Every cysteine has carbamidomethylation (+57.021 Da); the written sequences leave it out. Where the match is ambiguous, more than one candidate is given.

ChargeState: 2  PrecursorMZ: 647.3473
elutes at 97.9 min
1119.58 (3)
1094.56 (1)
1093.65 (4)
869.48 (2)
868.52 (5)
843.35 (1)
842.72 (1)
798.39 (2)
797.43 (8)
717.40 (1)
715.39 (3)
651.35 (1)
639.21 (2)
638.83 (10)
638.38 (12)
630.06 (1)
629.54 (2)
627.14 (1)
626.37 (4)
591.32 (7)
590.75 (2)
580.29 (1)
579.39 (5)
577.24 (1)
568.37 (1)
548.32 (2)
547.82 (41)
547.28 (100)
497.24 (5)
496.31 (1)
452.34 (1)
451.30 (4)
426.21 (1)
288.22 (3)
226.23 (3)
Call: LSPQAFAQYLR (prob. 99%)
Modified residues: none; Theoretical neutral mass: 1292.6877 Da; Precursor mass error: -5.9 ppm; Species: Prymnesium parvum; Order taken from the database: P3-Q4, F6-A7
Matched peaks:
ion	m/z
y9++	547.28
precursor-H2O++	638.38
y6+	797.43
b5+	497.24
y7+	868.52
y4+	579.39
b6-H2O+	626.37
y3+	451.30
y9+	1093.65
b10+	1119.58
y2+	288.22
b7+	715.39
y6+ 13C	798.39
y10++	590.75
y7+ 13C	869.48
y9+ 13C	1094.56
y4+ 13C	580.29
b4+	426.21
y3+ 13C	452.34

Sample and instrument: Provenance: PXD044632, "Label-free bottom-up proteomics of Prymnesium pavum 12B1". The origin of the sample is Prymnesium parvum. Conditions of this sample: strain: 12B1; material: lyophilized cell pellet; extract: tryptic peptides (urea/SDS lysate). The proteins were cleaved with trypsin. Peptides were fragmented with CID and the spectra were recorded on Orbitrap Fusion. The fragment scans are low resolution (about ±0.5 m/z).